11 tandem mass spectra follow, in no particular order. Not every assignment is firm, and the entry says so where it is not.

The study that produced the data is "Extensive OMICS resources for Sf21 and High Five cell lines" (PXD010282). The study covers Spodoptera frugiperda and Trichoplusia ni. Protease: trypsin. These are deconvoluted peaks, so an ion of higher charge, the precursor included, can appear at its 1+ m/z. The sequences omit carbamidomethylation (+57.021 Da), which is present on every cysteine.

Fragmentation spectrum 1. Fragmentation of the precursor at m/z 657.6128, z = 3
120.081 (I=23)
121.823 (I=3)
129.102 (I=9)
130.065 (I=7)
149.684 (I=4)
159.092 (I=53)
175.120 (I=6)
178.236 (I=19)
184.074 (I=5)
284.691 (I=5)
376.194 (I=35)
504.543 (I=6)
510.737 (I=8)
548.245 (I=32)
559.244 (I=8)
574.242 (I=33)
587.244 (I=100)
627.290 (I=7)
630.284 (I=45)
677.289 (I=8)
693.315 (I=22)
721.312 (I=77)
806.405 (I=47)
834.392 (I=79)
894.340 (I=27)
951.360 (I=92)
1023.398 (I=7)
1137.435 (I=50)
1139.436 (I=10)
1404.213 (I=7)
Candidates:
- RCEQFIWGGCEGN[+0.9840]SNR (highly likely)
Cleavages seen: 9 of 15
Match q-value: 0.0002
Protein: Hemolin (LOC113507179, A0A7E5WY89)
Taxon: Trichoplusia ni
Peak assignments: 175.120 -> y1, 376.194 -> y3, 548.245 -> y5, 677.289 -> y6, 894.340 -> y8, 951.360 -> y9, 1137.435 -> y10, 574.242 -> b4, 721.312 -> b5, 834.392 -> b6, 510.737 -> b7(2+), 559.244 -> b9-NH3(2+), 693.315 -> a5, 806.405 -> a6, 120.081 -> imm F, 159.092 -> imm W

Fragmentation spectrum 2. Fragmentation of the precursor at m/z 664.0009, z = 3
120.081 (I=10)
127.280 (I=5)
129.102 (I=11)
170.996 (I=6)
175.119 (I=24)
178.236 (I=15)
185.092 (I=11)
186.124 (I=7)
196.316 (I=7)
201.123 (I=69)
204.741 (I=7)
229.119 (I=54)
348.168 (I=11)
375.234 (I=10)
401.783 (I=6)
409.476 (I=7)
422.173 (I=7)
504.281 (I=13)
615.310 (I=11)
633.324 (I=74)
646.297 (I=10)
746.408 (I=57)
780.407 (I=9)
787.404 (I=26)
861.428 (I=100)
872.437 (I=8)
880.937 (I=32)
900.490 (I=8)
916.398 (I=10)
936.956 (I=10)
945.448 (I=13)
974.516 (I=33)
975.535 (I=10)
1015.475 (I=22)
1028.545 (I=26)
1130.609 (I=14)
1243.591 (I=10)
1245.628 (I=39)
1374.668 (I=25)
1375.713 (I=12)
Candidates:
- VESNGKEN[+0.9840]GVLDIEETVR via the M+1 peak (highly likely)
Cleavages seen: 14 of 17
Protein: glutamate synthase (NADH) (LOC113502498, A0A7E5WIC2)
Taxon: Trichoplusia ni
Peak assignments: 175.119 -> y1, 375.234 -> y3, 504.281 -> y4, 633.324 -> y5, 746.408 -> y6, 861.428 -> y7, 974.516 -> y8, 1130.609 -> y10, 1245.628 -> y11, 1374.668 -> y12, 780.407 -> y14(2+), 880.937 -> y16(2+), 945.448 -> y17(2+), 229.119 -> b2, 615.310 -> b6, 916.398 -> b9, 1015.475 -> b10, 1243.591 -> b12, 872.437 -> y16-NH3(2+), 936.956 -> y17-NH3(2+), 201.123 -> a2, 186.124 -> int. GK

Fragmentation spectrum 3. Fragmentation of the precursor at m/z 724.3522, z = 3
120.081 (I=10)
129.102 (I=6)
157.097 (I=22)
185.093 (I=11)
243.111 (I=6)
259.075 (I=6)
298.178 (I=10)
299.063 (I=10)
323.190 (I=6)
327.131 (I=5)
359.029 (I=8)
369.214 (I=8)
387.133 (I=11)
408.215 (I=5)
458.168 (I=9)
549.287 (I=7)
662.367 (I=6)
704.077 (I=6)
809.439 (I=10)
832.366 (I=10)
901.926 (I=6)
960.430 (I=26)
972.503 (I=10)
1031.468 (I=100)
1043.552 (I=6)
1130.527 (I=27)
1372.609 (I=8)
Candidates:
- SPLASIETNQVAQW[+31.9898]NSHTR (less likely)
Peak assignments: 832.366 -> y6, 960.430 -> y7, 1031.468 -> y8, 1130.527 -> y9, 901.926 -> y15(2+), 185.093 -> b2, 298.178 -> b3, 369.214 -> b4, 157.097 -> a2, 243.111 -> int. NQ

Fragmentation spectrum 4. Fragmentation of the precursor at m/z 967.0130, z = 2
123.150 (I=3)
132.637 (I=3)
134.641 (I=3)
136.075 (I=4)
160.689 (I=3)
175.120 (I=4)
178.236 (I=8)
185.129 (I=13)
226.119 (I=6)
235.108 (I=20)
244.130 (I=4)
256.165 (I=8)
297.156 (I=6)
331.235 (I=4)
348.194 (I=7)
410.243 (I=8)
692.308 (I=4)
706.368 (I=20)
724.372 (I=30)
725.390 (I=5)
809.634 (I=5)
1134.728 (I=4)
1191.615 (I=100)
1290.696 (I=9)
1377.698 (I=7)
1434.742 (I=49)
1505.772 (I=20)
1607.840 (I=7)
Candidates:
- ALAATAGSVPAALDW[+15.9949]IFSR (more likely than not)
Peak assignments: 175.120 -> y1, 724.372 -> y5, 1191.615 -> y10, 1290.696 -> y11, 1377.698 -> y12, 1434.742 -> y13, 1505.772 -> y14, 185.129 -> b2, 256.165 -> b3, 706.368 -> y5-H2O, 410.243 -> b5-H2O, 226.119 -> int. AAT-H2O, 235.108 -> int. FS, 244.130 -> int. AAT, 348.194 -> int. IFS

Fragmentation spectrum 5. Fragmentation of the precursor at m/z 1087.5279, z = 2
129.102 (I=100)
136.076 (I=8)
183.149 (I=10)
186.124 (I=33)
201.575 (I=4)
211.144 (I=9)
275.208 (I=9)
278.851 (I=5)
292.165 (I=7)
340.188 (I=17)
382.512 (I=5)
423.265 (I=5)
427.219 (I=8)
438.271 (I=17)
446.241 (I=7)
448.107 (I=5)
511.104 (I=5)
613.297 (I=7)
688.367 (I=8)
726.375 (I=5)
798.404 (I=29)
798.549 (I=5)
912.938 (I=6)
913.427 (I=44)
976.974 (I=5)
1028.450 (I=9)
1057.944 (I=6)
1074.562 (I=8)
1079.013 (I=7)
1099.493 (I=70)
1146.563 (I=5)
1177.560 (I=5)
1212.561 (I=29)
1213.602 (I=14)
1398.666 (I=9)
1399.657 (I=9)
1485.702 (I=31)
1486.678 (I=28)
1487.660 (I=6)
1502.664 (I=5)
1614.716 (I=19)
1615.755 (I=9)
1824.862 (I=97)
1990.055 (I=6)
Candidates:
- YGKPLESWIADDTSGDYKK via the M+1 peak (almost certain)
Cleavages seen: 13 of 18
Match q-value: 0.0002
Peak assignments: 275.208 -> y2, 438.271 -> y3, 798.404 -> y7, 913.427 -> y8, 1028.450 -> y9, 1099.493 -> y10, 1212.561 -> y11, 1398.666 -> y12, 1485.702 -> y13, 1614.716 -> y14, 1824.862 -> y16, 912.938 -> y16(2+), 976.974 -> y17(2+), 446.241 -> b4, 688.367 -> b6, 1074.562 -> b9, 129.102 -> y1-H2O, 183.149 -> int. PL-CO, 186.124 -> int. GK, 211.144 -> int. PL, 292.165 -> int. YK, 340.188 -> int. PLE, 427.219 -> int. PLES, 613.297 -> int. PLESW, 136.076 -> imm Y

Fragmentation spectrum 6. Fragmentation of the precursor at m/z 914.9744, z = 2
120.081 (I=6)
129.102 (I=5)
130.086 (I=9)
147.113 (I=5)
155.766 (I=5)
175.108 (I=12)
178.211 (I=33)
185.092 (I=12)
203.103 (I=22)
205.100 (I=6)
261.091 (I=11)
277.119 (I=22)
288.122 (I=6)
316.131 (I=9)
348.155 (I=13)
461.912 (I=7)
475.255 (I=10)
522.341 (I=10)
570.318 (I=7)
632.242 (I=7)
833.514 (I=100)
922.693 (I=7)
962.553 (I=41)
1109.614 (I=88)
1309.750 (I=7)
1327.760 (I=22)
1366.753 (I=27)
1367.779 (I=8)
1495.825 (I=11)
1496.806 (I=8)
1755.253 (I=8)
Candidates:
- TTMEGSLFEPTLYIVK (about even)
- TTMEGSLFEPTLYLVK (about even)
These differ only by I and L, which have the same mass.
Peak assignments (first sequence): 147.113 -> y1, 833.514 -> y7, 962.553 -> y8, 1109.614 -> y9, 1309.750 -> y11, 1366.753 -> y12, 1495.825 -> y13, 203.103 -> b2, 129.102 -> y1-H2O, 130.086 -> y1-NH3, 185.092 -> b2-H2O, 316.131 -> b3-H2O, 175.108 -> a2, 261.091 -> int. ME, 277.119 -> int. FE, 475.255 -> int. PTLY, 120.081 -> imm F

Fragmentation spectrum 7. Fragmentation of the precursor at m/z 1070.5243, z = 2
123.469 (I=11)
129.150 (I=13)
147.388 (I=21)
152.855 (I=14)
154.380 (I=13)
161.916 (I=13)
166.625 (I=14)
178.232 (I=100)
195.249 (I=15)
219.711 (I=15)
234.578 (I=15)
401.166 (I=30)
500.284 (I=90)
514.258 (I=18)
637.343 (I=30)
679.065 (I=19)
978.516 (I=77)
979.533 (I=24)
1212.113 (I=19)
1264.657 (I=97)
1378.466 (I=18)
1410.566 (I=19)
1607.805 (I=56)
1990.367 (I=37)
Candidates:
- ETTSIDDLGTQPLMHPQQK via the M+1 peak (highly likely)
Cleavages seen: 5 of 18
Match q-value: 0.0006
Protein: Succinate dehydrogenase assembly factor 4, mitochondrial (LOC113493475, A0A7E5VGA6)
Taxon: Trichoplusia ni
Peak assignments: 500.284 -> y4, 637.343 -> y5, 978.516 -> y8, 1264.657 -> y11, 1607.805 -> y14, 401.166 -> b4-H2O, 514.258 -> b5-H2O

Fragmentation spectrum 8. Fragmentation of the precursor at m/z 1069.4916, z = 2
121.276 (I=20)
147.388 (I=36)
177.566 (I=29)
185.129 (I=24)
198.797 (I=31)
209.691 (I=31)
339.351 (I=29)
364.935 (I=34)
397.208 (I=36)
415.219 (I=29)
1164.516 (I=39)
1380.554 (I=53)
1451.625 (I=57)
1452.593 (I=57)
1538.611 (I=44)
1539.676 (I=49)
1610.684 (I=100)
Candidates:
- LAETIASASEETDTADVEER via the M+1 peak (highly likely)
Cleavages seen: 5 of 19
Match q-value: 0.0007
Protein: Ubiquitin carboxyl-terminal hydrolase (LOC113501671, A0A7E5WDB1)
Taxon: Trichoplusia ni
Peak assignments: 1164.516 -> y10, 1380.554 -> y12, 1451.625 -> y13, 185.129 -> b2, 415.219 -> b4, 397.208 -> b4-H2O

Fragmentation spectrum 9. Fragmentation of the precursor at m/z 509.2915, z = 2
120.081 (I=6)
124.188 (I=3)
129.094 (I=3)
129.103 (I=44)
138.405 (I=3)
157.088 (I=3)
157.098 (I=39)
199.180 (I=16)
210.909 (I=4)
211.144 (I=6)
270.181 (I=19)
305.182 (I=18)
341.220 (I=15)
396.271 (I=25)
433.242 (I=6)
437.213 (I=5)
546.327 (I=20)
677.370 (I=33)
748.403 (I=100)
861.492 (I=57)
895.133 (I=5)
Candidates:
- [+43.0058]-IIAMLQSAK (highly likely)
Cleavages seen: 6 of 8
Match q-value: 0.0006
Protein: N-acetyl-D-glucosamine kinase (LOC113495493, A0A7E5VPI1)
Taxon: Trichoplusia ni
Peak assignments: 305.182 -> y3, 433.242 -> y4, 546.327 -> y5, 677.370 -> y6, 748.403 -> y7, 861.492 -> y8, 157.098 -> b1, 270.181 -> b2, 341.220 -> b3, 129.103 -> a1

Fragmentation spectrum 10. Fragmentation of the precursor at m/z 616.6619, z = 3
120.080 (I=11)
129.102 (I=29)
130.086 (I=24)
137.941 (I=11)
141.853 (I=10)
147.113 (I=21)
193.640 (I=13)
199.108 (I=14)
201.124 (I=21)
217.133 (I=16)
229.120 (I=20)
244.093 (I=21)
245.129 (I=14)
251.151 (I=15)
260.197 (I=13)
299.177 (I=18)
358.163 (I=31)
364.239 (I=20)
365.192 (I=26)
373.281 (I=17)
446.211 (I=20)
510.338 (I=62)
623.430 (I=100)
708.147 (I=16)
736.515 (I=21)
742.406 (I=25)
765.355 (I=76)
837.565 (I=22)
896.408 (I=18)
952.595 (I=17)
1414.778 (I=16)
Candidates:
- [+43.0058]-LAHPTSDMDTLIHLLK (highly likely)
Cleavages seen: 10 of 15
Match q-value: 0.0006
Peak assignments: 147.113 -> y1, 260.197 -> y2, 373.281 -> y3, 510.338 -> y4, 623.430 -> y5, 736.515 -> y6, 837.565 -> y7, 952.595 -> y8, 742.406 -> y13(2+), 365.192 -> b3, 765.355 -> b7, 896.408 -> b8, 130.086 -> y1-NH3, 129.102 -> a1, 199.108 -> int. PT, 251.151 -> int. IH, 364.239 -> int. LIH

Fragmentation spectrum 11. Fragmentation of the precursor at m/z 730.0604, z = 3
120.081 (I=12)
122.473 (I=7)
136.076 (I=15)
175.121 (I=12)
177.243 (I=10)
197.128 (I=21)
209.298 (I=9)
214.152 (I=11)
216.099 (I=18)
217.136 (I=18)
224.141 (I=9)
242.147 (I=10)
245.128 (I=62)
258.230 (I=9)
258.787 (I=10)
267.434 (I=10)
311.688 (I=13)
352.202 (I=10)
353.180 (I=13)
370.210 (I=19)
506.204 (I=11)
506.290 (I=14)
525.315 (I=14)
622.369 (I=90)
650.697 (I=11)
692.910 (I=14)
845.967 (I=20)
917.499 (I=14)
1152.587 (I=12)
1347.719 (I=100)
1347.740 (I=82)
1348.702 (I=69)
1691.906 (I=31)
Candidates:
- QLQQPFVPVSFTGHPPGVPR (highly likely)
Cleavages seen: 8 of 19
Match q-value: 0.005
Protein: Protein muscleblind isoform X1 (LOC113501159, A0A7E5WCW5)
Taxon: Trichoplusia ni
Peak assignments: 175.121 -> y1, 525.315 -> y5, 622.369 -> y6, 311.688 -> y6(2+), 917.499 -> y9, 1347.719 -> y13, 845.967 -> y16(2+), 242.147 -> b2, 370.210 -> b3, 224.141 -> b2-H2O, 352.202 -> b3-H2O, 353.180 -> b3-NH3, 214.152 -> a2, 197.128 -> int. VP, 217.136 -> int. PF-CO, 245.128 -> int. PF, 120.081 -> imm F